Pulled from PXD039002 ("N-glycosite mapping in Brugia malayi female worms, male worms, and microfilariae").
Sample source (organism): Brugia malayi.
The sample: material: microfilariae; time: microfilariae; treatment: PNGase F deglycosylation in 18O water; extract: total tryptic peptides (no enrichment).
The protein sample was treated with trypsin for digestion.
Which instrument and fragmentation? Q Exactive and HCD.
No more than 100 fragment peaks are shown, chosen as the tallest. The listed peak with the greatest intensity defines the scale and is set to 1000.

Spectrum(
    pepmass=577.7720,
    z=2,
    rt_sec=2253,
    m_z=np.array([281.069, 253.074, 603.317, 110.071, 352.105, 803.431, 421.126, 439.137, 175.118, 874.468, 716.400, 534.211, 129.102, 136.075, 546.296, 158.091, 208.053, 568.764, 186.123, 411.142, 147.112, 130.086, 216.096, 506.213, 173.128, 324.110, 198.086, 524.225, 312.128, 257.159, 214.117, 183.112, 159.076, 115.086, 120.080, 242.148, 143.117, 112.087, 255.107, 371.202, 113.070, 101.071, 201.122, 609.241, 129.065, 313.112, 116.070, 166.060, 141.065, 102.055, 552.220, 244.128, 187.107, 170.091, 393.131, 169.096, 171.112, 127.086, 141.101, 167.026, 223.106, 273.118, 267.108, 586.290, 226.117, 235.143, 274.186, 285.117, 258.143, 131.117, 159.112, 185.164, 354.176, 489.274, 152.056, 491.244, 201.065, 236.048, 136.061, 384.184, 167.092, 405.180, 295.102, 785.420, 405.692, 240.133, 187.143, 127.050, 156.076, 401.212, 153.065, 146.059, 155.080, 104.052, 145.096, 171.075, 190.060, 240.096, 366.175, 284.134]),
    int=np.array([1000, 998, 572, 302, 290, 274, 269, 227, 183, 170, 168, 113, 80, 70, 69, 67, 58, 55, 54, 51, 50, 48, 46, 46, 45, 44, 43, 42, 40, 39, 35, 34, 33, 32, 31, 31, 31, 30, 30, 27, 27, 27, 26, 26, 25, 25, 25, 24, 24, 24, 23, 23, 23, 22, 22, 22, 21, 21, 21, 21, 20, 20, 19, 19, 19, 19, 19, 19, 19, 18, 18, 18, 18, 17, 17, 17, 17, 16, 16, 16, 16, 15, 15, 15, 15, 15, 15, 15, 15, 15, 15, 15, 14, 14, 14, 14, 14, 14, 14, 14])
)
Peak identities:
| m/z | ion |
|---|---|
| 110.071 | H immonium |
| 112.087 | R-NH3 immonium |
| 141.065 | AS-H2O internal |
| 143.117 | IG-CO internal |
| 158.091 | y1-NH3 |
| 159.076 | AS internal |
| 171.112 | IG internal |
| 173.128 | SI-CO internal |
| 175.118 | y1 |
| 183.112 | SI-H2O internal |
| 186.123 | NV-CO internal |
| 198.086 | TN-H2O internal |
| 201.122 | SI internal |
| 214.117 | NV internal |
| 216.096 | TN internal |
| 240.133 | SIG-H2O internal |
| 253.074 | a2 |
| 255.107 | GTN-H2O internal |
| 257.159 | y2-NH3 |
| 258.143 | SIG internal |
| 273.118 | GTN internal |
| 274.186 | y2 |
| 281.069 | b2 |
| 324.110 | a3 |
| 352.105 | b3 |
| 371.202 | y3-NH3 |
| 411.142 | a4 |
| 421.126 | b4-H2O |
| 439.137 | b4 |
| 489.274 | y4 |
| 524.225 | a5 |
| 534.211 | b5-H2O |
| 546.296 | y5 |
| 552.220 | b5 |
| 568.764 | p-H2O 2+ |
| 586.290 | y6-NH3 |
| 603.317 | y6 |
| 609.241 | b6 |
| 716.400 | y7 |
| 785.420 | y8-H2O |
| 803.431 | y8 |
| 874.468 | y9 |
Best hit: C[Pyro-carbamidomethyl]HASIGGTNVR
Assignment confidence: more likely than not, 75%
Neutral mass: 1153.529 Da